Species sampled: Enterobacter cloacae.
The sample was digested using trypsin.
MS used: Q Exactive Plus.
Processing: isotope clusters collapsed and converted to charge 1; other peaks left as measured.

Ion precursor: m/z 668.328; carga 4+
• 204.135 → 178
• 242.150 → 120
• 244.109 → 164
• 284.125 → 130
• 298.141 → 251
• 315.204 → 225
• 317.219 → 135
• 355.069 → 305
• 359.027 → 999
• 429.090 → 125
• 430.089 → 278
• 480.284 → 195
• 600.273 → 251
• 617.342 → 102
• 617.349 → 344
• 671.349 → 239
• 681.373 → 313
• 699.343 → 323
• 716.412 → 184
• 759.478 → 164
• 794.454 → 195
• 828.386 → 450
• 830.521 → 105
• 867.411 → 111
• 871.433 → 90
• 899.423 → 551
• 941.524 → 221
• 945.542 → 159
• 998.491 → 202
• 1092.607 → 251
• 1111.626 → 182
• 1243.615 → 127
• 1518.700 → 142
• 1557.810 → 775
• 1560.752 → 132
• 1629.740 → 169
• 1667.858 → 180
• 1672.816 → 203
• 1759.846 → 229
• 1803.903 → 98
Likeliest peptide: AADRDAVEAVLAQHGLADC[Trioxidation]VHYLGK (40%)
Precursor neutral mass: 2669.283 Da
Labelled peaks: 204.135 = y2 | 242.150 = internal GLA | 317.219 = y3 | 480.284 = y4 | 600.273 = b6 | 617.342 = y5 | 671.349 = a7 | 699.343 = b7 | 716.412 = y6 | 828.386 = b8 | 867.411 = y7 | 871.433 = a9 | 899.423 = b9 | 998.491 = b10 | 1672.816 = y15 | 1803.903 = b18